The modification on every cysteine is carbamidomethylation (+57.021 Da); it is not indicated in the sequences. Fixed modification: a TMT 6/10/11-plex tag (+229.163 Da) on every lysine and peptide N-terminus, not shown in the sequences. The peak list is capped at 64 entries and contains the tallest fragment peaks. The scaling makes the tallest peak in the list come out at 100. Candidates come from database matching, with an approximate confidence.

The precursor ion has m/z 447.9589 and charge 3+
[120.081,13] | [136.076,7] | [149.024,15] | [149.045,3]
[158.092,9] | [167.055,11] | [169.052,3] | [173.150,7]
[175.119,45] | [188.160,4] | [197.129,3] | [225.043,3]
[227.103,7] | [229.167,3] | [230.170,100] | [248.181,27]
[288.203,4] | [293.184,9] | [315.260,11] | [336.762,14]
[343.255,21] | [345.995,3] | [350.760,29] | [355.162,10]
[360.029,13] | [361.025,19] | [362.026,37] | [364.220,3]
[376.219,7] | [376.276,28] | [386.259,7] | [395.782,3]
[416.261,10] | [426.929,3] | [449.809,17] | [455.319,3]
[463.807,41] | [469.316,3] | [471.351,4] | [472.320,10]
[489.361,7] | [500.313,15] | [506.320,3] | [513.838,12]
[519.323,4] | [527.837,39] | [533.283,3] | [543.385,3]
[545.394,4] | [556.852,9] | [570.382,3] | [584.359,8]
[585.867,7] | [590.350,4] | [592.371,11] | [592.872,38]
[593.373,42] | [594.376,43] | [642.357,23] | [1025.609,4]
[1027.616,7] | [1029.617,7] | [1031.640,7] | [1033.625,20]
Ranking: {"LKPEQIR": "95%"}
Elemental formula: C55[13C]8H110N14[15N]2O15
Intensity explained: 41%
Backbone bonds with an ion: 5 of 6
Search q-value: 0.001
Organism: Homo sapiens
Residues the ladder does not order: P3-E4
Peak annotations:
175.119  y1
288.203  y2
416.261  y3
642.357  y5
500.313  y6^2
343.255  b1
350.760  b2^2
463.807  b4^2
527.837  b5^2
158.092  y1-NH3
519.323  b5-NH3^2
315.260  a1
355.162  PEQ internal
584.359  KPE internal
230.170  intact tag

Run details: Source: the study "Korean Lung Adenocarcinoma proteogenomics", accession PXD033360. The sample comes from Homo sapiens. Recorded for this sample: material: lung tissue; clinical group: never-smoker lung adenocarcinoma without EGFR or ALK alteration; extract: tryptic peptides, high-pH reversed-phase fraction, global proteome; fraction: 18. Protease: trypsin. MS2 spectra: HCD, acquired on Q Exactive.